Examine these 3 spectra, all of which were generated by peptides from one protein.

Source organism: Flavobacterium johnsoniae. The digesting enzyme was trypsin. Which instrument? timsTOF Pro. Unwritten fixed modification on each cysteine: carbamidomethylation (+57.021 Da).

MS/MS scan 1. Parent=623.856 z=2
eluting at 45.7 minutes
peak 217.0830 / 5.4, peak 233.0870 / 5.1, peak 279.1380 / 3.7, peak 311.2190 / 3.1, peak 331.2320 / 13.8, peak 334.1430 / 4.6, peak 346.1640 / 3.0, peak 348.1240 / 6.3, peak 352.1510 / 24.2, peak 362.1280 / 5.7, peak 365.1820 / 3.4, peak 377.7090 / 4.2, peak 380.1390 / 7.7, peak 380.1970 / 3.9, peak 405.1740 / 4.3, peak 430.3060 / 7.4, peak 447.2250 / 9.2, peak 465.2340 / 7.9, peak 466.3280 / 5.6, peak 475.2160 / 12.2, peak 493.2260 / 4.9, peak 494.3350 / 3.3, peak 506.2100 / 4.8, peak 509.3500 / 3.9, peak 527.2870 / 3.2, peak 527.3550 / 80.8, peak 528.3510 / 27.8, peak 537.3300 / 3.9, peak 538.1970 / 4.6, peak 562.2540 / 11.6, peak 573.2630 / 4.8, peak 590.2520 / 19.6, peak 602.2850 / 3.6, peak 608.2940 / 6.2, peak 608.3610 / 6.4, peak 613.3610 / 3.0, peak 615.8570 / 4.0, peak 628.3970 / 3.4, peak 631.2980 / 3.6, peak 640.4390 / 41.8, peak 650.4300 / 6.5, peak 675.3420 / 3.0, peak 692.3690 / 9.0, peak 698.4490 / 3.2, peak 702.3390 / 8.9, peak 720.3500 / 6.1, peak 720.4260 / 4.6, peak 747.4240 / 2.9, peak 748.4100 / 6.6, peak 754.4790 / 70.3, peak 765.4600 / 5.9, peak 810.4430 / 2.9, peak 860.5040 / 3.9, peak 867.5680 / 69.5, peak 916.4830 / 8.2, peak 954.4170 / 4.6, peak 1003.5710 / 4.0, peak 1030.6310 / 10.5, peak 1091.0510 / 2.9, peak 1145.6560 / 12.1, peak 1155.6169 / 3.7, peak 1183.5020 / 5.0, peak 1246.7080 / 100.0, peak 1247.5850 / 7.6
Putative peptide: TN(deam)YLNIPVLAK (99%)
Assignments: 331.2320 -> y3; 430.3060 -> y4; 527.3550 -> y5; 640.4390 -> y6; 754.4790 -> y7; 867.5680 -> y8; 1030.6310 -> y9; 1145.6560 -> y10; 217.0830 -> b2; 380.1390 -> b3; 493.2260 -> b4; 720.3500 -> b6; 916.4830 -> b8; 362.1280 -> b3-H2O; 475.2160 -> b4-H2O; 590.2520 -> b5-NH3; 702.3390 -> b6-H2O; 352.1510 -> a3; 465.2340 -> a4; 1246.7080 -> prec

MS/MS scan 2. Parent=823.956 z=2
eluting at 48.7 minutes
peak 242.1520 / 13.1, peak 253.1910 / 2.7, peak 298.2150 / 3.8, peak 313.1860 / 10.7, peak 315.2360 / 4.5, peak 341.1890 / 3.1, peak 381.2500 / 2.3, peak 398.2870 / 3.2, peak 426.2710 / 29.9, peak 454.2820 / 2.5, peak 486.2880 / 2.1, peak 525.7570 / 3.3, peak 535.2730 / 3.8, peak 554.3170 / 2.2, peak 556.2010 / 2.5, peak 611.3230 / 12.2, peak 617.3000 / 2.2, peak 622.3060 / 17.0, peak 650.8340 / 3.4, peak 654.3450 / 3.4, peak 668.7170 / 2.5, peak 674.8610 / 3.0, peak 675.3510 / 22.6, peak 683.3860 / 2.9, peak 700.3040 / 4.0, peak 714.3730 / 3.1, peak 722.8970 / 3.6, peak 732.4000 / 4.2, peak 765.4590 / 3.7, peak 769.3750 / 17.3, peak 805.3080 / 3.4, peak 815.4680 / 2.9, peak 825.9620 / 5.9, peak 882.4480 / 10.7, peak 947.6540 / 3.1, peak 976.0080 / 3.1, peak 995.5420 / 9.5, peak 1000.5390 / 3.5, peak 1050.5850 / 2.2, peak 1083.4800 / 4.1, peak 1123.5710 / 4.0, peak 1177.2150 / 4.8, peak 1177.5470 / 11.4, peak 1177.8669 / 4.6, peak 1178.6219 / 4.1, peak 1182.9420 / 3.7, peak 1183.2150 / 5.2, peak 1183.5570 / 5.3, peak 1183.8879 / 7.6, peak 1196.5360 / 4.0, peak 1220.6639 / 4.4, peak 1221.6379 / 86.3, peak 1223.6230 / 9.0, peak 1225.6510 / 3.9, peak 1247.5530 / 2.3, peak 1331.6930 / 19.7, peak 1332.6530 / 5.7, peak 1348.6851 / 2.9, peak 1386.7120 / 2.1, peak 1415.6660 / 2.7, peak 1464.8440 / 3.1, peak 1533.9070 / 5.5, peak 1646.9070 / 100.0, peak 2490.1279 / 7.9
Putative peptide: LAIQPELLFSTQ(deam)GTK (90%)
Assignments: 535.2730 -> y5; 622.3060 -> y6; 769.3750 -> y7; 995.5420 -> y9; 1221.6379 -> y11; 611.3230 -> y11++; 675.3510 -> y12++; 298.2150 -> b3; 426.2710 -> b4; 765.4590 -> b7; 1331.6930 -> y12-H2O; 1646.9070 -> prec; 242.1520 -> IQ internal; 313.1860 -> AIQ internal

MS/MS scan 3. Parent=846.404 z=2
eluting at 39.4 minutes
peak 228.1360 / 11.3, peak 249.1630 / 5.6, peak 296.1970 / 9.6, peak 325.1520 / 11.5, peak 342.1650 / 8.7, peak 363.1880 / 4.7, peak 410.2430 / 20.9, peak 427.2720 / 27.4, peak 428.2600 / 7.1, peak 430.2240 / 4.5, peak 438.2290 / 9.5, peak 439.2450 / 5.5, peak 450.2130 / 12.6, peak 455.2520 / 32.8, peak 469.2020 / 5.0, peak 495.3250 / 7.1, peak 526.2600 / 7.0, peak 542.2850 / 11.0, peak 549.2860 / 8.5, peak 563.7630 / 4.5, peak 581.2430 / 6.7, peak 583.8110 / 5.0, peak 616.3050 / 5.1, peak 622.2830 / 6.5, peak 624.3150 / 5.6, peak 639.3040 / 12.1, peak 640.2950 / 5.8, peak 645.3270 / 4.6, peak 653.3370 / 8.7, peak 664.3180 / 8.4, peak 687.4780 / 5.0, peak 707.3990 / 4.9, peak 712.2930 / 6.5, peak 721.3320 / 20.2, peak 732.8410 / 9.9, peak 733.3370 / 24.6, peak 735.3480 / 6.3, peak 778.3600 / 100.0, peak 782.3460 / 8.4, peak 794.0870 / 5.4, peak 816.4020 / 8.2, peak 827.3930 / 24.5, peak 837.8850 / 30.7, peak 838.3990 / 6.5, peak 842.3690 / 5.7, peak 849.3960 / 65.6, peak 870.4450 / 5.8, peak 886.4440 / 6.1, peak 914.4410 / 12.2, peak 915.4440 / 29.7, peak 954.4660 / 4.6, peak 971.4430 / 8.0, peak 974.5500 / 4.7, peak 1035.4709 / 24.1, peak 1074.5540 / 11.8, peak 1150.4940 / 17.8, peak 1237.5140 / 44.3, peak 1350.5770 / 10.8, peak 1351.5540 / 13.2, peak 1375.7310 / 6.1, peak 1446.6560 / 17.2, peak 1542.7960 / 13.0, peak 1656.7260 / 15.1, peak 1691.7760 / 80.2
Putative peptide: GGLNLSN(deam)WAGGDVSDTK (99%)
Assignments: 363.1880 -> y3; 450.2130 -> y4; 549.2860 -> y5; 664.3180 -> y6; 721.3320 -> y7; 778.3600 -> y8; 849.3960 -> y9; 1035.4709 -> y10; 1150.4940 -> y11; 1237.5140 -> y12; 732.8410 -> y14++; 228.1360 -> b3; 542.2850 -> b6; 914.4410 -> b9; 971.4430 -> b10; 1446.6560 -> y14-H2O; 325.1520 -> b4-NH3; 438.2290 -> b5-NH3; 639.3040 -> b7-H2O; 640.2950 -> b7-NH3; 886.4440 -> a9; 837.8850 -> prec-NH3++; 1691.7760 -> prec

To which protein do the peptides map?
Outer membrane protein beta-barrel domain-containing protein (Fjoh_0125, A5FNR0).

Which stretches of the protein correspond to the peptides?
GGLNLSNWAGGDVSDTK (28-44), LAIQPELLFSTQGTK (63-77), TNYLNIPVLAK (91-101).

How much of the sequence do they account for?
They cover 43 of 194 residues (22%).